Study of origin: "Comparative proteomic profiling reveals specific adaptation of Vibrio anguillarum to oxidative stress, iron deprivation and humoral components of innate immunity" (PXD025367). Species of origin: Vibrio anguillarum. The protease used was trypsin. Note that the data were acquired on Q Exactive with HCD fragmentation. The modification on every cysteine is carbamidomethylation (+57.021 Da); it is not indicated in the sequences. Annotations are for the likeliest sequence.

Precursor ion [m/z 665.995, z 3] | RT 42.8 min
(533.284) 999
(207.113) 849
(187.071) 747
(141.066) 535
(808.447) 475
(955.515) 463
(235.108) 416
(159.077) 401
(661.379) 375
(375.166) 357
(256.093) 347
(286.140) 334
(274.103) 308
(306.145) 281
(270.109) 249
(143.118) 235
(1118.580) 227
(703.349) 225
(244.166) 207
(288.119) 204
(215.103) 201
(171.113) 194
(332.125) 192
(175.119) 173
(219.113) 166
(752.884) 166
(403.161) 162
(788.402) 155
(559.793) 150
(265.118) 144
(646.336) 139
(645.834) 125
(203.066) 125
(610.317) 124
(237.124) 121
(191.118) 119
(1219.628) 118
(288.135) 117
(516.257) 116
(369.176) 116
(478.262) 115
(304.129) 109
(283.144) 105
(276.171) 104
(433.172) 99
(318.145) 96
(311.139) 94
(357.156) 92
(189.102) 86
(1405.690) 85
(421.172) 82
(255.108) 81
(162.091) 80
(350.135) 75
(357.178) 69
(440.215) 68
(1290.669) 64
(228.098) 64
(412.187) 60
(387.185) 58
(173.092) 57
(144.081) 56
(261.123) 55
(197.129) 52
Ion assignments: 175.119 = y(1) +R, 533.284 = y(4) +PNF, 661.379 = y(5) +K, 808.447 = y(6) +F, 955.515 = y(7) +F, 478.262 = y(7)(2+), 1118.580 = y(8) +Y, 559.793 = y(8)(2+), 1219.628 = y(9) +T, 610.317 = y(9)(2+), 1290.669 = y(10) +A, 645.834 = y(10)(2+), 1405.690 = y(11) +D, 703.349 = y(11)(2+), 752.884 = y(12)(2+) +V, 788.402 = y(13)(2+) +A, 187.071 = b(2) +AD, 274.103 = b(3) +S, 421.172 = b(4) +F, 516.257 = y(4)-17, 256.093 = b(3)-18, 403.161 = b(4)-18, 159.077 = a(2), 143.118 = AV-28 internal, 171.113 = AV internal, 173.092 = AT internal, 191.118 = FA-28 internal, 203.066 = DS internal, 207.113 = SF-28 internal, 215.103 = VD internal, 219.113 = FA internal, 235.108 = SF internal, 237.124 = TY-28 internal, 265.118 = TY internal, 270.109 = DAT-18 internal, 276.171 = FK internal, 283.144 = YF-28 internal, 286.140 = AVD internal, 288.119 = DAT internal, 288.135 = SFA-18 internal, 306.145 = SFA internal, 311.139 = YF internal, 332.125 = DSF-18 internal, 350.135 = DSF internal, 357.178 = AVDA internal, 387.185 = VDAT internal, 412.187 = TYF internal, 646.336 = y(10)(2+) 13C
Rank 1: ADSFAVDATYFFKPNFR
P(correct): 0.99
Chemical formula: C95H130N22O26
Intensity explained: 84%
Bonds covered: 13 of 16
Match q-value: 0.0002
Source protein: Porin OmpU (ompU, A0ABD4QS01)
Species: Vibrio anguillarum
Residues the ladder does not order: A1-D2, P14-F16